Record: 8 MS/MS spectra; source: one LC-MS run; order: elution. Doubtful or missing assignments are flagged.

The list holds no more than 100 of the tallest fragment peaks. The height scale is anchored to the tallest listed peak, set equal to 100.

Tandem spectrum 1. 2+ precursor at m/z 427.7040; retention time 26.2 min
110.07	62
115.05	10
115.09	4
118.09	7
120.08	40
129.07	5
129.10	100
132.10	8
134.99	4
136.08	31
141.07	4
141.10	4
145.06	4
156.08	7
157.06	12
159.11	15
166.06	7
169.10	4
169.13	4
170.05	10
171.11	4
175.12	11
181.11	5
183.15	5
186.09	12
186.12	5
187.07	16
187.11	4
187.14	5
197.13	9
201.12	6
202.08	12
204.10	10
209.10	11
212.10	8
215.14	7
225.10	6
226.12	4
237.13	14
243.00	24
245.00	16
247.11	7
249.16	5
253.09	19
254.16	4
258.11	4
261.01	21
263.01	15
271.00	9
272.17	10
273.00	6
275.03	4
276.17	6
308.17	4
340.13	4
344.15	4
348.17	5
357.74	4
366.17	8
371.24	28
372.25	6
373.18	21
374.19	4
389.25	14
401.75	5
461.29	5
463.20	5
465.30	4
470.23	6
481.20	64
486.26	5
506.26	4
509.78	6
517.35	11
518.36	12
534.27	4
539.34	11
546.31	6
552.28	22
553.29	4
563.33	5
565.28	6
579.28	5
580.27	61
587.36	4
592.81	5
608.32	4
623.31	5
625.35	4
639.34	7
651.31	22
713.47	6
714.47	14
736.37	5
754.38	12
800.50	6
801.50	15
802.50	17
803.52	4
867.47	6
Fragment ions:
m/z 204.10: y2
m/z 253.09: b2
m/z 366.17: b3
m/z 481.20: b4
m/z 580.27: b5
m/z 651.31: b6
m/z 186.09: y2-H2O
m/z 187.07: y2-NH3
m/z 258.11: y3-NH3
m/z 348.17: b3-H2O
m/z 225.10: a2
m/z 552.28: a5
m/z 344.15: int(DLD)
m/z 110.07: imm(H)
Potential peptides:
- HDLDVANA - 85%
Mods: none; Precursor mass error: +0.5 ppm; Share of listed intensity explained: 28%; Residues whose order the peaks leave open: H1-D2, N7-A8

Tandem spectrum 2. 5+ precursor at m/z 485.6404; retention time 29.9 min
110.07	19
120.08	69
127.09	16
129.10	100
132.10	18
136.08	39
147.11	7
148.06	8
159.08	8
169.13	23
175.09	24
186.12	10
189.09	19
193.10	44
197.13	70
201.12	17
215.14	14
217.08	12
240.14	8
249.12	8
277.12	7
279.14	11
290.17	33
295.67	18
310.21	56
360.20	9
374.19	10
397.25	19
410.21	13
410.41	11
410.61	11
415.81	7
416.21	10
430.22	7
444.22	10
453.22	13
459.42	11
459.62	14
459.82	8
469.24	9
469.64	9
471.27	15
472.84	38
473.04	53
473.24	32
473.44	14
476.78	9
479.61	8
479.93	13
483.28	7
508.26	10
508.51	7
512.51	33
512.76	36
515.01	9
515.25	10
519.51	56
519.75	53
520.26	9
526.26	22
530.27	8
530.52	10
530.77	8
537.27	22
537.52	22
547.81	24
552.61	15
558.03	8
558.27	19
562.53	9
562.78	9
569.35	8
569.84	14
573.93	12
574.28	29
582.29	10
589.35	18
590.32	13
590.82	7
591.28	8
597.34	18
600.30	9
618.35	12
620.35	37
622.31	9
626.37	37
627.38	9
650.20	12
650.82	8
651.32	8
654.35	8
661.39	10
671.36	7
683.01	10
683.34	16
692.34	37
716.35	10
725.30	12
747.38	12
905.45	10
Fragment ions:
m/z 132.10: y1
m/z 279.14: y2
m/z 558.27: y10 2+
m/z 622.31: y11 2+
m/z 526.26: y14 3+
m/z 471.27: b4
m/z 747.38: b6
m/z 374.19: b6 2+
m/z 905.45: b8
m/z 453.22: b8 2+
m/z 591.28: b10 2+
m/z 692.34: b18 3+
m/z 215.14: y2-CH4SO
m/z 590.32: y11-CH4SO 2+
m/z 416.21: b7-NH3 2+
m/z 444.22: b8-H2O 2+
m/z 472.84: precursor-CH4SO 5+
m/z 110.07: imm(H)
m/z 120.08: imm(F)
m/z 473.04: precursor-CH4SO 5+ M+1
m/z 473.24: precursor-CH4SO 5+ M+2
m/z 473.44: precursor-CH4SO 5+ M+3
Potential peptides:
- RKGEFETGFEKGGQTREHAM(+15.99)L - 99%
Mods: oxidation on M20; Precursor mass error: +0.2 ppm; Share of listed intensity explained: 25%; Residues whose order the peaks leave open: R1-E4, F5-E6, F9-E10, G12-H18

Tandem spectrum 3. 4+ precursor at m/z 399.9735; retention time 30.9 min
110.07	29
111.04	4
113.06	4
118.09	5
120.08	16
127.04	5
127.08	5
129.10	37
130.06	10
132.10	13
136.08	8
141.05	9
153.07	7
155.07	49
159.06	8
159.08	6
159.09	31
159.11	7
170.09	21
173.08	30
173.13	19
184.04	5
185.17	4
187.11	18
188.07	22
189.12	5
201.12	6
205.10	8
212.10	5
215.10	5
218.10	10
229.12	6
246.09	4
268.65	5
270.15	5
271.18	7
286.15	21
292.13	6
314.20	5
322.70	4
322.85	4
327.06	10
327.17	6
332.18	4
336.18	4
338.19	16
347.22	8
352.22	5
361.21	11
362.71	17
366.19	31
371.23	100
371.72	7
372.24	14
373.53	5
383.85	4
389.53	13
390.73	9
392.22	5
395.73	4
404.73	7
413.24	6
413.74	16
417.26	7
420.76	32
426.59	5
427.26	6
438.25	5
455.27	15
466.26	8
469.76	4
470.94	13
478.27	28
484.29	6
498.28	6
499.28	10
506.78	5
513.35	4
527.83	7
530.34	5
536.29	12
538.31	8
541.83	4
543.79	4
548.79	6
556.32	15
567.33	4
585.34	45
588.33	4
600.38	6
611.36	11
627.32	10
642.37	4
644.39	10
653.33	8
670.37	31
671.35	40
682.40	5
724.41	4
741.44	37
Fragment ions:
m/z 132.10: y1
m/z 332.18: y3
m/z 644.39: y5
m/z 322.70: y5 2+
m/z 741.44: y6
m/z 371.23: y6 2+
m/z 159.08: b2
m/z 724.41: y6-NH3
m/z 362.71: y6-NH3 2+
Potential peptides:
- GTLLVGEDAPRRAEL - 55%

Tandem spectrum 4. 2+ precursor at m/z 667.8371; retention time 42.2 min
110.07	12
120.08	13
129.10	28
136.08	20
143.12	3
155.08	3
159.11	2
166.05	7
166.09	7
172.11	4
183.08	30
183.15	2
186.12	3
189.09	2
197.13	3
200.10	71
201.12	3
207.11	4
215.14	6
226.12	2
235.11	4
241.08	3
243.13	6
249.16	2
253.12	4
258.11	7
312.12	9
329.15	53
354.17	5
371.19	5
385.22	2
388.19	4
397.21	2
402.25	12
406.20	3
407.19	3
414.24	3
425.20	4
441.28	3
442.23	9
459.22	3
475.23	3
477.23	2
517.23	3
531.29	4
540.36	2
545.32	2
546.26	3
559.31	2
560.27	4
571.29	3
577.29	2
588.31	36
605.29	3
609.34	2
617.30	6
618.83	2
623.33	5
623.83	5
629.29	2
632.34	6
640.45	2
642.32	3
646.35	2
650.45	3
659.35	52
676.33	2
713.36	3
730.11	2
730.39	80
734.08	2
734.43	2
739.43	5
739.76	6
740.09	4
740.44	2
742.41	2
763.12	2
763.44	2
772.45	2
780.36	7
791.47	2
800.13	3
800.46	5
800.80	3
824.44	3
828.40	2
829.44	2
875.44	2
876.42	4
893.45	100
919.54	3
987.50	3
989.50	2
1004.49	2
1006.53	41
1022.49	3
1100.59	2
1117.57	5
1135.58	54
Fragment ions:
m/z 402.25: y3
m/z 531.29: y4
m/z 588.31: y5
m/z 659.35: y6
m/z 730.39: y7
m/z 893.45: y8
m/z 1006.53: y9
m/z 1135.58: y10
m/z 200.10: b2
m/z 329.15: b3
m/z 442.23: b4
m/z 676.33: b6
m/z 385.22: y3-NH3
m/z 571.29: y5-NH3
m/z 642.32: y6-NH3
m/z 713.36: y7-NH3
m/z 875.44: y8-H2O
m/z 876.42: y8-NH3
m/z 989.50: y9-NH3
m/z 1117.57: y10-H2O
m/z 183.08: b2-NH3
m/z 312.12: b3-NH3
m/z 425.20: b4-NH3
m/z 172.11: a2
m/z 207.11: int(YA-CO)
m/z 215.14: int(EL-CO)
m/z 235.11: int(YA)
m/z 243.13: int(EL)
m/z 258.11: int(QE)
m/z 371.19: int(QEL)
m/z 388.19: int(ELY-H2O)
m/z 406.20: int(ELY)
m/z 477.23: int(ELYA)
m/z 136.08: imm(Y)
Potential peptides:
- AQELYAAGENRL - 99%
Mods: none; Precursor mass error: -2.2 ppm; Share of listed intensity explained: 72%; Residues whose order the peaks leave open: A1-Q2, N10-L12

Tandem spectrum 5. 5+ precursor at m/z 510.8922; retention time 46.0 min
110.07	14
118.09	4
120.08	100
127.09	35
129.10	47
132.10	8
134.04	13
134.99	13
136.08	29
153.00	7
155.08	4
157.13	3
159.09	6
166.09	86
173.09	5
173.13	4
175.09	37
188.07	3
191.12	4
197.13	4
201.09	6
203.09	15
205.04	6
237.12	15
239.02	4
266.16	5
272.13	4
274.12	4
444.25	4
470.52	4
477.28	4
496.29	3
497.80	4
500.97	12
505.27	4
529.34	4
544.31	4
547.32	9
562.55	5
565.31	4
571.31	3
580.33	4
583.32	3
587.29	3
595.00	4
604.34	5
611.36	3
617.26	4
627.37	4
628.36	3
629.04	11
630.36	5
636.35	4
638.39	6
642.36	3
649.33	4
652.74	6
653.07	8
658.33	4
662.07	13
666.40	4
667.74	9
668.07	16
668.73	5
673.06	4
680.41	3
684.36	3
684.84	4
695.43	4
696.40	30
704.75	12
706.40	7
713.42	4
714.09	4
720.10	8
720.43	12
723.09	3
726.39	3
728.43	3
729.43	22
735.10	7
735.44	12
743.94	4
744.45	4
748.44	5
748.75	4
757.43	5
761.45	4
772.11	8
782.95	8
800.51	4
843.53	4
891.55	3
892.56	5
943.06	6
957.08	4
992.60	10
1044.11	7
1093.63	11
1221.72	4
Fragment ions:
m/z 166.09: y1
m/z 237.12: y2
m/z 729.43: y14 2+
m/z 203.09: b2
m/z 274.12: b3
m/z 587.29: b6
m/z 1093.63: b10
m/z 547.32: b10 2+
m/z 1044.11: b20 2+
m/z 696.40: b20 3+
m/z 772.11: b22 3+
m/z 743.94: b14-H2O 2+
m/z 175.09: a2
m/z 272.13: int(AEA)
m/z 110.07: imm(H)
m/z 120.08: imm(F)
Potential peptides:
- AMAEALIKHKPSVKGRAQLGVQAF - 90%
Mods: none; Precursor mass error: -0.7 ppm; Share of listed intensity explained: 40%; Residues whose order the peaks leave open: A1-M2, E4-L6, I7-K10, P11-G20, V21-Q22

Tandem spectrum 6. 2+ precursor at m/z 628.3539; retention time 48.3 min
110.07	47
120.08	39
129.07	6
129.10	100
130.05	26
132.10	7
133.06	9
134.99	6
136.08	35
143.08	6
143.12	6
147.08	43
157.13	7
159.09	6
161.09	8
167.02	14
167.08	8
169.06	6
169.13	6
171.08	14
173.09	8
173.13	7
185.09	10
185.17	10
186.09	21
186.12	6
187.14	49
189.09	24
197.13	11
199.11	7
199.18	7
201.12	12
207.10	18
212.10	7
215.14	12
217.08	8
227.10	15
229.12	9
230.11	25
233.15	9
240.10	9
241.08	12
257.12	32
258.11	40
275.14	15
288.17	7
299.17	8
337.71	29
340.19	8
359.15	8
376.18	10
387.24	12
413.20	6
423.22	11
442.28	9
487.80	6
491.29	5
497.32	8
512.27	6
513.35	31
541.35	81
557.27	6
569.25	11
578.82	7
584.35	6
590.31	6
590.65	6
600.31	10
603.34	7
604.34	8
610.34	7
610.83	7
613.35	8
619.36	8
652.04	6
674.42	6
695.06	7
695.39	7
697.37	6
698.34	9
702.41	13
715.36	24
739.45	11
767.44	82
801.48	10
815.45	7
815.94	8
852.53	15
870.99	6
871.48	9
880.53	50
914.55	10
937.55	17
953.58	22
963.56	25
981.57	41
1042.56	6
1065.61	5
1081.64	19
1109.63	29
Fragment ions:
m/z 147.08: y1
m/z 275.14: y2
m/z 376.18: y3
m/z 715.36: y6
m/z 442.28: b4
m/z 541.35: b5
m/z 767.44: b7
m/z 880.53: b8
m/z 981.57: b9
m/z 491.29: b9 2+
m/z 1109.63: b10
m/z 129.07: y1-H2O
m/z 130.05: y1-NH3
m/z 257.12: y2-H2O
m/z 258.11: y2-NH3
m/z 359.15: y3-NH3
m/z 698.34: y6-NH3
m/z 963.56: b9-H2O
m/z 513.35: a5
m/z 739.45: a7
m/z 852.53: a8
m/z 953.58: a9
m/z 1081.64: a10
m/z 340.19: int(PEL)
Potential peptides:
- RALTVPELTQQ - 95%
Mods: none; Precursor mass error: +0.0 ppm; Share of listed intensity explained: 41%; Residues whose order the peaks leave open: R1-T4, P6-E7

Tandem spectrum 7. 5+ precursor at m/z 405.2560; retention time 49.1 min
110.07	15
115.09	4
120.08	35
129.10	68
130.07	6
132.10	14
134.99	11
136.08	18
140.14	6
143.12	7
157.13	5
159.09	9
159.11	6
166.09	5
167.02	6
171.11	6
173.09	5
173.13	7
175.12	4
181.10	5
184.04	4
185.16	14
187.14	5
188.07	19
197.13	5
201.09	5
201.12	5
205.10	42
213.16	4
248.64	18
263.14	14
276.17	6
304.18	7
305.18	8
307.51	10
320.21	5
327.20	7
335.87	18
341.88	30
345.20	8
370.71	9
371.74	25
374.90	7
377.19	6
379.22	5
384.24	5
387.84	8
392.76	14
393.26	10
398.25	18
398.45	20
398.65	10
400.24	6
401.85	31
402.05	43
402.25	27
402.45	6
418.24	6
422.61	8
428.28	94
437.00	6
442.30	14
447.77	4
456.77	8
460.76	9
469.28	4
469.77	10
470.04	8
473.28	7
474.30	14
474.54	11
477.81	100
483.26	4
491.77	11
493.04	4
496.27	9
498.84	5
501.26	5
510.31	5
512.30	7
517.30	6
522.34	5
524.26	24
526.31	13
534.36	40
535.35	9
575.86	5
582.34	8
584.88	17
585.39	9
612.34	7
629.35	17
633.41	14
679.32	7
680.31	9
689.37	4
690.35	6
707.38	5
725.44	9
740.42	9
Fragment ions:
m/z 473.28: y4
m/z 371.74: y6 2+
m/z 428.28: y7 2+
m/z 477.81: y8 2+
m/z 534.36: y9 2+
m/z 584.88: y10 2+
m/z 633.41: y11 2+
m/z 422.61: y11 3+
m/z 629.35: b5
m/z 379.22: b6 2+
m/z 725.44: y6-NH3
m/z 740.42: b6-NH3
m/z 370.71: b6-NH3 2+
m/z 526.31: b9-NH3 2+
m/z 401.85: precursor-NH3 5+
m/z 159.09: imm(W)
m/z 402.05: precursor-NH3 5+ M+1
m/z 402.25: precursor-NH3 5+ M+2
m/z 402.45: precursor-NH3 5+ M+3
Potential peptides:
- KGRTWKPTLVILRINRA - 98%
Mods: none; Precursor mass error: +3.1 ppm; Share of listed intensity explained: 37%; Residues whose order the peaks leave open: K1-W5, L12-R13, I14-A17

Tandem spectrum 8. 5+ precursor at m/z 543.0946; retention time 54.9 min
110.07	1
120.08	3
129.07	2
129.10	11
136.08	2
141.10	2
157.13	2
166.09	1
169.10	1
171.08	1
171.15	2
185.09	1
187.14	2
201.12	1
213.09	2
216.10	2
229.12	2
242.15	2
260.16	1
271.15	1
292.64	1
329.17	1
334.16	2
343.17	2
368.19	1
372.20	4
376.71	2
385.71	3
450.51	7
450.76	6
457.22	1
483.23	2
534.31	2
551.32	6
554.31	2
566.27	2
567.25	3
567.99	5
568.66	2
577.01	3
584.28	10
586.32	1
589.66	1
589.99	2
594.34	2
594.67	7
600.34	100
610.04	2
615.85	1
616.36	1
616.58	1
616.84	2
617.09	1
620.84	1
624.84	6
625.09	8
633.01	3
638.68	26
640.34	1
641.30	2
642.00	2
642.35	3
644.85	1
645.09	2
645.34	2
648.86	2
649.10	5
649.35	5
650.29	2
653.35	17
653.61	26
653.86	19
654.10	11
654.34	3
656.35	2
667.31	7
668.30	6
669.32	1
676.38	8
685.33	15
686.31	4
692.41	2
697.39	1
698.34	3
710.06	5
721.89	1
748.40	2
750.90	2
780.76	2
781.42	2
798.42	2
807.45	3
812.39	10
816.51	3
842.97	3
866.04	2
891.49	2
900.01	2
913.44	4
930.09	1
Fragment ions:
m/z 166.09: y1
m/z 692.41: y5
m/z 615.85: y10 2+
m/z 567.99: y14 3+
m/z 900.01: y15 2+
m/z 600.34: y15 3+
m/z 638.68: y16 3+
m/z 676.38: y17 3+
m/z 710.06: y18 3+
m/z 748.40: y19 3+
m/z 780.76: y20 3+
m/z 216.10: b2
m/z 372.20: b3
m/z 584.28: b5
m/z 292.64: b5 2+
m/z 685.33: b6
m/z 798.42: b7
m/z 913.44: b8
m/z 457.22: b8 2+
m/z 750.90: y12-NH3 2+
m/z 842.97: y14-NH3 2+
m/z 891.49: y15-NH3 2+
m/z 566.27: b5-H2O
m/z 567.25: b5-NH3
m/z 667.31: b6-H2O
m/z 668.30: b6-NH3
m/z 334.16: b6-H2O 2+
m/z 141.10: int(PA-CO)
m/z 169.10: int(PA)
m/z 185.09: int(PD-CO)
m/z 201.12: int(LD-CO)
m/z 213.09: int(PD)
m/z 229.12: int(LD)
m/z 271.15: int(NR)
m/z 483.23: int(NRPD)
m/z 120.08: imm(F)
Potential peptides:
- TNRPDTLDPALMRPGRLDRKIEF - 99%
Mods: none; Precursor mass error: +1.1 ppm; Share of listed intensity explained: 49%; Residues whose order the peaks leave open: T1-N2, A10-R13, P14-D18, R19-E22

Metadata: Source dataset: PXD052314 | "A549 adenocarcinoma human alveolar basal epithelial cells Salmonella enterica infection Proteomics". Species in the dataset: Escherichia coli and Homo sapiens. The sample: strain: A549; material: cells. The peptides were measured without protease digestion. Run on Orbitrap Exploris 480, fragmented with HCD.